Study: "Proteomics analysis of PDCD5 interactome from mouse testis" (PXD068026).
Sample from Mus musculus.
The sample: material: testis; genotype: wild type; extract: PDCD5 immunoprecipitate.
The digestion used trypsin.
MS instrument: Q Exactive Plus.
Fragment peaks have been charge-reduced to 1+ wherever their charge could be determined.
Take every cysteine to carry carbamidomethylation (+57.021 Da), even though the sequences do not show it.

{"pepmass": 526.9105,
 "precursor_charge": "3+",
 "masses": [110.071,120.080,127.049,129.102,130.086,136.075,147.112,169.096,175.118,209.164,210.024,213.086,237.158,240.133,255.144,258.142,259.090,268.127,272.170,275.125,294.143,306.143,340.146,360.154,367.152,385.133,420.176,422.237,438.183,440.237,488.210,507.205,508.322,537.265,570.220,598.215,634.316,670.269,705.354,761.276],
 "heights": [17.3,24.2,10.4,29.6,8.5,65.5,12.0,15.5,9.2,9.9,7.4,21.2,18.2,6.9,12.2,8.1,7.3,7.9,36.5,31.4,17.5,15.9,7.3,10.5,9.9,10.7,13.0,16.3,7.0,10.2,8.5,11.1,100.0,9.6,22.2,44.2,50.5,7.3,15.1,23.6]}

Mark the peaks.
y1 (147.11), y3 (422.24), y4 (537.27), y5 (634.32), y6 (705.35), b2 (275.13), b3 (438.18), b4 (598.22), b5 (761.28), y1-18 (129.10), y1-17 (130.09), y2-17 (258.14), b3-18 (420.18), a4 (570.22), int AP (169.10), int PD (213.09), int PDF (360.15), int PDFQ (488.21), imm(H) (110.07), imm(F) (120.08), imm(Y) (136.08)

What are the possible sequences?
HHYCYLAPDFQK (prob. 0.99)